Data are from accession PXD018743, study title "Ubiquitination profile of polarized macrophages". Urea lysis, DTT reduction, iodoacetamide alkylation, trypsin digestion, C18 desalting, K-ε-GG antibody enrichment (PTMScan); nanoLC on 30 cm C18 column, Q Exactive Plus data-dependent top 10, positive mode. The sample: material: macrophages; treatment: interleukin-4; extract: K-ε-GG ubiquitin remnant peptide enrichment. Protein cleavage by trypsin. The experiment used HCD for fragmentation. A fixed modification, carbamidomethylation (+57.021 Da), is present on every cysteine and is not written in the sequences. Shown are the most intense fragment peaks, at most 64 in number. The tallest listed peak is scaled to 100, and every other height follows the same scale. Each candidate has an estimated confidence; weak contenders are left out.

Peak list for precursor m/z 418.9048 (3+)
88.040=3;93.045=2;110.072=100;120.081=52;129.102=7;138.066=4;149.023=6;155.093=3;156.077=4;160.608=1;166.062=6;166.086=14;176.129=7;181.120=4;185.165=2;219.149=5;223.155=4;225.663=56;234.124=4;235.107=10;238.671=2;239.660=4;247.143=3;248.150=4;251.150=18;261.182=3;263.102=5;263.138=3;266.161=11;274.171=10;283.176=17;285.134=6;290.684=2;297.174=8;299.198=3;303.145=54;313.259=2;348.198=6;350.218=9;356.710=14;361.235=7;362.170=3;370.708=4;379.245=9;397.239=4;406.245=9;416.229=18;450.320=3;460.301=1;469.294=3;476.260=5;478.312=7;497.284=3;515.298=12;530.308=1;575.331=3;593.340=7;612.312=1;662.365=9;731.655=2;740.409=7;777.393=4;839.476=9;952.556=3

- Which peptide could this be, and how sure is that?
  HKLVDFVIHF
Confidence in the match: 0.99

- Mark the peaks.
  166.09: y1, 303.15: y2, 416.23: y3, 515.30: y4, 662.37: y5, 777.39: y6, 266.16: b2, 379.25: b3, 478.31: b4, 239.66: b4²⁺, 593.34: b5, 297.17: b5²⁺, 740.41: b6, 370.71: b6²⁺, 839.48: b7, 952.56: b8, 285.13: y2-H2O, 497.28: y4-H2O, 248.15: b2-H2O, 361.24: b3-H2O, 181.12: b3-H2O²⁺, 460.30: b4-H2O, 575.33: b5-H2O, 450.32: a4, 219.15: int. FV-CO, 223.16: int. IH-CO, 235.11: int. DF-CO, 247.14: int. FV, 251.15: int. IH, 263.10: int. DF, 350.22: int. VIH, 362.17: int. VDF, 88.04: imm(D), 110.07: imm(H), 120.08: imm(F)

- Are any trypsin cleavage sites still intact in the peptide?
  The peptide has 1, after K2.

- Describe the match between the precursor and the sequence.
  Calculation gives m/z 418.9046, hence an error of +0.4 ppm.

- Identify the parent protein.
  Actin-related protein 2/3 complex subunit 4 (Arpc4, P59999), residues 129 to 138.

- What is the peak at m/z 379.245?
  The signal at m/z 379.245 is annotated b3: the first 3 residues (HKL), charge 1+.